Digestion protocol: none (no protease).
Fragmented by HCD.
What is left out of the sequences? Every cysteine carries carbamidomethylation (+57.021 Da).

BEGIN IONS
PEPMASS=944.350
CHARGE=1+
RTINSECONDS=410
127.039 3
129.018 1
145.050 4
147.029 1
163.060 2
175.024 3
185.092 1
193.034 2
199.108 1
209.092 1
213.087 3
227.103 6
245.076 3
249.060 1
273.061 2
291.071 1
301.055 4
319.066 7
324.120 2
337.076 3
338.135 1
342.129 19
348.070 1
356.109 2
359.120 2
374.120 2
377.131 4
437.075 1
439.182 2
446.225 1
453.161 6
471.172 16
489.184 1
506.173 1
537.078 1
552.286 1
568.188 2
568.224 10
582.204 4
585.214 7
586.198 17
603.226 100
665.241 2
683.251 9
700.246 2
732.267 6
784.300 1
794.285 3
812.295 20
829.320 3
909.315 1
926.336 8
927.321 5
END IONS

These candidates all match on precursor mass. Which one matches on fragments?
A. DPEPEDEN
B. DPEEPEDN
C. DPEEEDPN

Answer: A, DPEPEDEN.

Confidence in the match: high, 99%
Fragment annotation: y3 at 377.131, y4 at 506.173, y5 at 603.226, y6 at 732.267, y7 at 829.320, b2 at 213.087, b3 at 342.129, b4 at 439.182, b5 at 568.224, b6 at 683.251, b7 at 812.295, y3-H2O at 359.120, y5-H2O at 585.214, y5-NH3 at 586.198, b6-H2O at 665.241, b7-H2O at 794.285, a2 at 185.092, a7 at 784.300, precursor-H2O at 926.336, precursor-NH3 at 927.321, int(PE-CO) at 199.108, int(PE-H2O) at 209.092, int(PE) at 227.103, int(ED) at 245.076, int(EDE-H2O) at 356.109, int(EDE) at 374.120, int(EPED) at 471.172